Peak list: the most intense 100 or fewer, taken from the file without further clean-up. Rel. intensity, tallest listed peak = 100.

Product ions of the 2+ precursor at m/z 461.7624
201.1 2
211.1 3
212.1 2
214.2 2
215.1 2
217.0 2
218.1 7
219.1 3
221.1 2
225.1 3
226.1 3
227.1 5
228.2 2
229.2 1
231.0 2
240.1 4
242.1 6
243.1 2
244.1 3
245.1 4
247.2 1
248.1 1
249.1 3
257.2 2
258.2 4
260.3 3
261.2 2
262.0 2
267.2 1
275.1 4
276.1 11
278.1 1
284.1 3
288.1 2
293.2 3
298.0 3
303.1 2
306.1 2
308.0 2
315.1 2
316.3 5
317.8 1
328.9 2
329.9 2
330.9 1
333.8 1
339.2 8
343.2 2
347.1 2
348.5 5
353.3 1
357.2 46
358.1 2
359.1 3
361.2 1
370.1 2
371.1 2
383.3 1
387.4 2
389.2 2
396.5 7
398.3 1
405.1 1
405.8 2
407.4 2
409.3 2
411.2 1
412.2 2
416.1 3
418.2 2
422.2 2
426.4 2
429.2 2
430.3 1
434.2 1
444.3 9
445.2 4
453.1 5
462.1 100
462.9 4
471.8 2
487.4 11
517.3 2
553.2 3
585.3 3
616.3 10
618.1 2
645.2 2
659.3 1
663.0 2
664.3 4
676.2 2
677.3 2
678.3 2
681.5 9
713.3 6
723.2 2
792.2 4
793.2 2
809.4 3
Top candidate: IQQMFKK
Confidence: 0.90
Mods: none
Chemical formula: C42H71N11O10S
Theoretical neutral mass: 921.5106 Da
Precursor error: -0.4 ppm
Explained intensity: 8%
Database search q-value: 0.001
Organism: Bacillus subtilis
Peak annotations:
214.2  a2
225.1  b2-17
242.1  b2
258.2  y2-17
275.1  y2
370.1  b3
422.2  y3
664.3  y5-17
681.5  y5

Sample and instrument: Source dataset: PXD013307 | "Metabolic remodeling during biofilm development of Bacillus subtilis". Origin (species): Bacillus subtilis subsp. subtilis NCIB 3610 = ATCC 6051 = DSM 10. Recorded for this sample: strain: NCIB 3610; material: pellicle biofilm cells; time: 32 h. Proteins were cut into peptides with trypsin. Frag. method: HCD. Fragments were measured at unit resolution, so match them within 0.5 m/z.